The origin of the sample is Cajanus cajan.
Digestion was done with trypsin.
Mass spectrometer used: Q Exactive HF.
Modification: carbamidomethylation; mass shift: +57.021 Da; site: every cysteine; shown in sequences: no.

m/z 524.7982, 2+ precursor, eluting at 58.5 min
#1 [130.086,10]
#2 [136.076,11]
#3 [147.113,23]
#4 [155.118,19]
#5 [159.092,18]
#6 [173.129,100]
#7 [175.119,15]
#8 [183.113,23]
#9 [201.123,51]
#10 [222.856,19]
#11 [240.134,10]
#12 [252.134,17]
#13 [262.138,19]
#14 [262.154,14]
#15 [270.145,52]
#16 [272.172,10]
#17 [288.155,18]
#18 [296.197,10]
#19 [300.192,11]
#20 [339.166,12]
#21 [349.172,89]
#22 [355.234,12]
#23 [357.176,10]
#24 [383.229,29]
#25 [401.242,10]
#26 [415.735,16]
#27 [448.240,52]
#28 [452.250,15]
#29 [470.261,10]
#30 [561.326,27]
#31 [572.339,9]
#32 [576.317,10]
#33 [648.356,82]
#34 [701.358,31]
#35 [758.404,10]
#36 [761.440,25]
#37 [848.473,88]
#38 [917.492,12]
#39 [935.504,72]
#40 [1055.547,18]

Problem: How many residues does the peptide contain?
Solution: Length: 10 residues.

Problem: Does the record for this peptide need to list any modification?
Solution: No.

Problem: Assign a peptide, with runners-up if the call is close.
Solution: LSSLSLVSDK
How sure: secure, 99%

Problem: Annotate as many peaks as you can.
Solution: 130.09 y1-NH3+, 147.11 y1+, 173.13 a2+, 183.11 b2-H2O+, 201.12 b2+, 262.14 y2+, 270.15 b3-H2O+, 288.16 b3+, 300.19 internal SLV, 349.17 y3+, 383.23 b4-H2O+, 401.24 b4+, 415.74 y8-H2O++, 448.24 y4+, 470.26 b5-H2O+, 561.33 y5+, 648.36 y6+, 761.44 y7+, 848.47 y8+, 917.49 y9-H2O+, 935.50 y9+

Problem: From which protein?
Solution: CBM20 domain-containing protein (KK1_008264, A0A151U892), residues 719 to 728.

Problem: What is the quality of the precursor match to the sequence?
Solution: Theory gives m/z 524.7979; the error is then +0.6 ppm.

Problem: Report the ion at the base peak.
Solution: At m/z 173.129: a2+, corresponding to the first 2 residues (LS), charge 1+, minus CO.

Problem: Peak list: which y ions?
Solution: y1, y2, y3, y4, y5, y6, y7, y8 and y9.